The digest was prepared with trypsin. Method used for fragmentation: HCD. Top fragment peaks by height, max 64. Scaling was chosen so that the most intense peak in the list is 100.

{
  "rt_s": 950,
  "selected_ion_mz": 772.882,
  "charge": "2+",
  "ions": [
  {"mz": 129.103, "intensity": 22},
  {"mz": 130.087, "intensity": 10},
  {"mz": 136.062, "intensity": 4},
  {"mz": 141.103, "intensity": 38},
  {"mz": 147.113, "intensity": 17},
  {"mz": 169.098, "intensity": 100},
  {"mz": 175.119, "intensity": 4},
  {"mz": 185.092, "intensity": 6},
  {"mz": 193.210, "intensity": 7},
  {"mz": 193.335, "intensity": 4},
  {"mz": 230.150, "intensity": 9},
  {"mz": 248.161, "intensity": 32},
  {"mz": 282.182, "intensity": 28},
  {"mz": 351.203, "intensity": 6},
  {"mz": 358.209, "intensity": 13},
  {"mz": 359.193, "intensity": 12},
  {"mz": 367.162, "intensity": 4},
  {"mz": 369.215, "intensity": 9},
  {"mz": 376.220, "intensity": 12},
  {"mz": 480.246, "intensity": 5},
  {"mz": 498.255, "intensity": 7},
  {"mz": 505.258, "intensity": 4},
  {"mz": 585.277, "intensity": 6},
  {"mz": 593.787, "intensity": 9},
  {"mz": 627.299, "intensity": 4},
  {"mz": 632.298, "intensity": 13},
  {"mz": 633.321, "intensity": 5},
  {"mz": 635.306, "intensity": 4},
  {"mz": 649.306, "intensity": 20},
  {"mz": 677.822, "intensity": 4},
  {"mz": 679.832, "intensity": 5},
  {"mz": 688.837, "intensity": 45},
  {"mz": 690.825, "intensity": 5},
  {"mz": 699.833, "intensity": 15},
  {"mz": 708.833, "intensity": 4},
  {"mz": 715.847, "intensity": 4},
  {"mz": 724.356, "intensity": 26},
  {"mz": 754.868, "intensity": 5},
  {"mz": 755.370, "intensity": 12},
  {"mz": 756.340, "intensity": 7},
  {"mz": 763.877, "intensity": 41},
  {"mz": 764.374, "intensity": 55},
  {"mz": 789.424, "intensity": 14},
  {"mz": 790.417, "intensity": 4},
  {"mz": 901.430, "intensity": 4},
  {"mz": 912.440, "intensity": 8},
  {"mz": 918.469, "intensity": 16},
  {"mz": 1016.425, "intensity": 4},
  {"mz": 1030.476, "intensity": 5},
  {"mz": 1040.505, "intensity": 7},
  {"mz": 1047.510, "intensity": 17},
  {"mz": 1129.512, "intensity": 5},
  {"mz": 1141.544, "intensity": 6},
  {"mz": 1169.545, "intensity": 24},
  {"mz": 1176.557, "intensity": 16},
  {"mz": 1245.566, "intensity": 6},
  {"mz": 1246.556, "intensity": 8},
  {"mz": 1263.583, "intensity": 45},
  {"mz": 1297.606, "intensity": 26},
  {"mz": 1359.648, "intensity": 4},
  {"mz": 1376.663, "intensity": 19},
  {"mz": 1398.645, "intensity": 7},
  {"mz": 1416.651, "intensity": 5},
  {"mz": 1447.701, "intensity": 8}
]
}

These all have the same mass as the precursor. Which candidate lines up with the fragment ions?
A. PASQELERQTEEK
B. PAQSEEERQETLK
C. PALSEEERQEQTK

C, sequence PALSEEERQEQTK.

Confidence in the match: 0.99
Annotated peaks:
y1-H2O: 129.103
y1-NH3: 130.087
a2: 141.103
y1: 147.113
b2: 169.098
y2-H2O: 230.150
y2: 248.161
b3: 282.182
b4-H2O: 351.203
y3-H2O: 358.209
y3-NH3: 359.193
b4: 369.215
y3: 376.220
b5-H2O: 480.246
b5: 498.255
y4: 505.258
b10++: 585.277
b6: 627.299
y10++: 632.298
y5: 633.321
b11++: 649.306
y11-H2O++: 679.832
y11++: 688.837
b12-H2O++: 690.825
b12++: 699.833
y12-NH3++: 715.847
y12++: 724.356
b7: 756.340
p-H2O++: 763.877
p-NH3++: 764.374
y6: 789.424
y7-NH3: 901.430
b8: 912.440
y7: 918.469
y8-NH3: 1030.476
b9: 1040.505
y8: 1047.510
a10: 1141.544
b10: 1169.545
y9: 1176.557
y10-H2O: 1245.566
y10-NH3: 1246.556
y10: 1263.583
b11: 1297.606
y11-NH3: 1359.648
y11: 1376.663
b12: 1398.645
y12: 1447.701